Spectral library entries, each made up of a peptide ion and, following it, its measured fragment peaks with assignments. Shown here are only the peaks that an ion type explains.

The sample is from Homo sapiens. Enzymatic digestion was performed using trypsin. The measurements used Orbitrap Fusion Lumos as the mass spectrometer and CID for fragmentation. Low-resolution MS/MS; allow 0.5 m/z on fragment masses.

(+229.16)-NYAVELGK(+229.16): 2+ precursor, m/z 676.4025
	578.29 [100] b3
	546.33 [73] y3
	806.44 [71] b5
	845.68 [70] y6
	433.34 [63] y2
	774.52 [59] y5
	507.28 [55] b2
	344.27 [36] b1
	479.32 [27] a2
	657.48 [26] y4-18
	659.31 [23] b4-18
	376.30 [23] y1
	579.26 [20] b3 isotope
	976.58 [15] b7
	807.49 [9] b5 isotope
	550.30 [9] a3
	316.27 [7] a1
	434.20 [7] y2 isotope
	547.39 [7] y3 isotope
	778.43 [6] a5
	561.32 [5] b3-17
Match confidence: 0.99

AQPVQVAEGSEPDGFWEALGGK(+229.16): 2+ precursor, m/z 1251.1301
	1405.78 [100] y11
	1678.79 [26] y14
	1193.62 [21] b12 or y9
	490.33 [18] y3
	1096.57 [18] b11
	1079.55 [18] b11-17
	1078.53 [16] b11-18
	989.59 [16] y7
	1534.80 [15] y12
	674.39 [13] y5
	1878.84 [13] y16
	1053.82 [13] y18^2+
	990.50 [13] y7 isotope
	823.48 [12] b8
	880.42 [11] b9
	623.36 [10] b6
	803.48 [10] y6
	1621.83 [10] y13
	1807.80 [9] y15
	603.47 [8] y4
	1517.72 [7] y12-17
	824.43 [6] b8 isotope
	804.45 [6] y6 isotope
	967.43 [5] b10
	1661.84 [5] y14-17
Match confidence: 0.99

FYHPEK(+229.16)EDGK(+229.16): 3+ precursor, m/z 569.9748
	630.96 [100] y7^2+
	466.65 [42] y8^3+
	448.15 [23] b3
	460.67 [14] y8-18^3+
	420.98 [7] y7^3+
	699.46 [6] y8^2+
	430.17 [6] b3-18
	433.25 [5] y2
	638.42 [5] b8^2+
	517.81 [4] y5^2+
	582.40 [4] y6^2+
	449.18 [3] b3 isotope
	521.01 [2] y9^3+
	516.29 [2] b6^2+
	431.21 [1] b3-18 isotope
Match confidence: 0.99